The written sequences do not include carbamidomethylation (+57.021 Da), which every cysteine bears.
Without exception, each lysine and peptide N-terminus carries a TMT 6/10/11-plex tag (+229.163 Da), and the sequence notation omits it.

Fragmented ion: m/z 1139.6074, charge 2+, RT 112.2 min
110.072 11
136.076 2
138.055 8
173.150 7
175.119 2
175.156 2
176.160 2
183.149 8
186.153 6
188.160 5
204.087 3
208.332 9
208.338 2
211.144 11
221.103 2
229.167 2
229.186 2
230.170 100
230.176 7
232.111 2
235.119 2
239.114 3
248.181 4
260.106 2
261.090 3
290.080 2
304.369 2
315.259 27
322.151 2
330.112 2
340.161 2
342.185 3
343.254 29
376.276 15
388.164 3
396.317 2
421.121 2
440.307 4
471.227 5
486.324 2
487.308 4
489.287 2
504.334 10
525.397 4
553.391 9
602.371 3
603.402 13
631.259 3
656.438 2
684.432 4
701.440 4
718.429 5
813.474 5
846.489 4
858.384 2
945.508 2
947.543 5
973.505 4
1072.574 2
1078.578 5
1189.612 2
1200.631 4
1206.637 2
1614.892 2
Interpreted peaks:
376.276 → y1 +K
504.334 → y2 +Q
603.402 → y3 +V
718.429 → y4 +D
846.489 → y5 +Q
947.543 → y6 +T
1078.578 → y7 +M
1206.637 → y8 +Q
343.254 → b1 +L
440.307 → b2 +P
553.391 → b3 +L
684.432 → b4 +M
813.474 → b5 +E
973.505 → b6 +C
1072.574 → b7 +V
1200.631 → b8 +Q
486.324 → y2-H2O
487.308 → y2-NH3
1189.612 → y8-NH3
315.259 → a1
525.397 → a3
656.438 → a4
945.508 → a6
342.185 → int PLM
388.164 → int CVQ
421.121 → int MEC
471.227 → int PLME
631.259 → int PLMEC
230.170 → cleaved tag
Assignment: LPLMECVQMTQDVQK 99%
Mods: only the fixed ones
Chemical formula: C92[13C]8H170N22[15N]2O29S3
Bond coverage: 14 of 14
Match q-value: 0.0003
Protein: ATP-dependent 6-phosphofructokinase, platelet type (PFKP, Q01813)
Protein positions: 355-369
Protein's organism: Homo sapiens
Precursor neutral mass: 2277.200 Da
Residues the ladder does not order: none

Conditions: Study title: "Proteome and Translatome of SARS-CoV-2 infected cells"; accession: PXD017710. The sample was sourced from Homo sapiens. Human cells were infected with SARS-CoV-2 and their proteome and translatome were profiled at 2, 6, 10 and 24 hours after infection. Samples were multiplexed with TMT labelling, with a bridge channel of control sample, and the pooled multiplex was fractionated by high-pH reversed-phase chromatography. Conditions of this sample: run type: fraction series; material: cells; fraction: 6. Enzymatic digestion was performed using trypsin. Mass spectrometer Q Exactive HF, fragmentation HCD.